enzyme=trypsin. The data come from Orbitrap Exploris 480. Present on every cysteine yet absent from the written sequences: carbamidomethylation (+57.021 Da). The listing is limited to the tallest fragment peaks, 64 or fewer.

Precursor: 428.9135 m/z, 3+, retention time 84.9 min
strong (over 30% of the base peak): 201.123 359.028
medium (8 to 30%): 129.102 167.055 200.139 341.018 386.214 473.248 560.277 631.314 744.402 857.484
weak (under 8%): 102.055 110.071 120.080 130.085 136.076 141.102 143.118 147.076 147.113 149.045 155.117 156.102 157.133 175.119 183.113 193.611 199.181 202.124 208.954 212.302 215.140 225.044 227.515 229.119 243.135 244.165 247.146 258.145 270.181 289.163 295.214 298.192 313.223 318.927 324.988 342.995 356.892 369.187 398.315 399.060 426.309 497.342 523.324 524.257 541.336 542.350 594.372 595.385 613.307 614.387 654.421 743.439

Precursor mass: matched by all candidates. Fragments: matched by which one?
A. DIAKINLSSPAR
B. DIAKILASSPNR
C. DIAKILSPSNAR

Answer: B

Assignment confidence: 99%
Fragment ions:
- 175.12: y1
- 193.61: y3++
- 201.12: a2
- 202.12: a2 iso1
- 229.12: b2
- 289.16: y2
- 313.22: internal-IAK
- 369.19: y3-NH3
- 386.21: y3
- 426.31: internal-IAKI
- 473.25: y4
- 523.32: b5-H2O
- 541.34: b5
- 560.28: y5
- 613.31: y6-H2O
- 631.31: y6
- 654.42: b6
- 744.40: y7
- 857.48: y8